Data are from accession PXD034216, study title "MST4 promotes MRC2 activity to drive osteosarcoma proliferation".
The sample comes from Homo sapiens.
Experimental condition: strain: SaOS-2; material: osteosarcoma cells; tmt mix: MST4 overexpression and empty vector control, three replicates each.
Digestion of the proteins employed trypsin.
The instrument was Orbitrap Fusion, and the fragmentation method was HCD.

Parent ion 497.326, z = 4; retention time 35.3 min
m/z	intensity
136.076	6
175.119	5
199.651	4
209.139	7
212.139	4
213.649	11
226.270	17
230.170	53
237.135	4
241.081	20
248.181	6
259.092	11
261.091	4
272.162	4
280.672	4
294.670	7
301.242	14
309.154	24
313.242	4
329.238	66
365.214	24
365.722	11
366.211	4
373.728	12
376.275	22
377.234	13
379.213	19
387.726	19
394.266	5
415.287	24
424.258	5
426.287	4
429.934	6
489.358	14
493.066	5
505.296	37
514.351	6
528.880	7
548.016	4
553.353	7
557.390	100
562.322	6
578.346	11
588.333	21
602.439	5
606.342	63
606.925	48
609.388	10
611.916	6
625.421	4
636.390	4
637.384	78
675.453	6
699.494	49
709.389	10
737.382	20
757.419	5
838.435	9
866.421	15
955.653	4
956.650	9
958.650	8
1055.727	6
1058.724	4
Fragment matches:
ion	m/z
y1	376.275
y2	489.358
y3	602.439
y4	699.494
y5^2	528.880
y6^2	557.390
y7^2	606.925
y8^2	675.453
y11^3	553.353
b1	329.238
b2	426.287
b4	637.384
b5^2	387.726
b8^3	429.934
b5-17	757.419
b5-17^2	379.213
a1	301.242
a4	609.388
precursor-17^4	493.066
int. HV-28	209.139
int. HV	237.135
int. PPN	309.154
int. GK(+229.16)	415.287
int. VGK(+229.16)	514.351
int. GK(+229.16)PL	625.421
tag ion	230.170
Sequences that fit:
1. (+229.16)-VPPNHVGK(+229.16)PLLK(+229.16) (99%)
Mods: a TMT 6/10/11-plex tag on the N-terminus, a TMT 6/10/11-plex tag on K8 and a TMT 6/10/11-plex tag on K12
Elemental formula: C85[13C]12H163N20[15N]3O20
Theoretical neutral mass: 1985.2758 Da
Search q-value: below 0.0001
Protein's organism: Homo sapiens
Observed mass: 1985.275 Da